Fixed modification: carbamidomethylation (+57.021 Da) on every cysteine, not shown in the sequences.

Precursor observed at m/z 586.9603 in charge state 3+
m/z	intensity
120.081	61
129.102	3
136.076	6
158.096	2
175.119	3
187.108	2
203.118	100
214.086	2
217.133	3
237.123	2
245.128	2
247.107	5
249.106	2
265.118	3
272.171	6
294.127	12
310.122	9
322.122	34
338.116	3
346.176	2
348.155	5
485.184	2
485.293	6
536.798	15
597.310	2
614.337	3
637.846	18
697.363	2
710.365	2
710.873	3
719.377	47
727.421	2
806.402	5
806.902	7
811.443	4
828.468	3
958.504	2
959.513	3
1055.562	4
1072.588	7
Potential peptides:
1) [Carbamyl]-FMYTTPFTLEGRPR: confident, 99%
Molecular formula: C80H119N21O22S
Error: +1.8 ppm
Explained intensity: 63%
Cleavages seen: 9 of 13
Protein: Dedicator of cytokinesis protein 8 (DOCK8, Q8NF50)
Position in protein: 1893-1906
Organism: Homo sapiens
Precursor neutral mass: 1757.859 Da
Order not fixed by the main ion series: F1-M2, P6-F7, G11-R12
Fragment annotation: 120.081 = imm. F; 136.076 = imm. Y; 175.119 = y1; 217.133 = int. PF-CO; 237.123 = int. YT-CO; 245.128 = int. PF; 247.107 = int. YT-H2O; 265.118 = int. YT; 272.171 = y2; 294.127 = a2; 322.122 = b2; 346.176 = int. TPF; 485.184 = b3; 485.293 = y4; 536.798 = y9²⁺; 597.310 = y5-NH3; 614.337 = y5; 637.846 = y11²⁺; 719.377 = y12²⁺; 727.421 = y6; 811.443 = y7-NH3; 828.468 = y7; 958.504 = y8-NH3; 1055.562 = y9-NH3; 1072.588 = y9

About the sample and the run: Sample from Homo sapiens. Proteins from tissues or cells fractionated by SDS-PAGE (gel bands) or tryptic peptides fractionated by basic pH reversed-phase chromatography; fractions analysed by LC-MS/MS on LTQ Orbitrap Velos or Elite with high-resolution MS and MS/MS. Enzymatic digestion was performed using trypsin. Fragmented by HCD.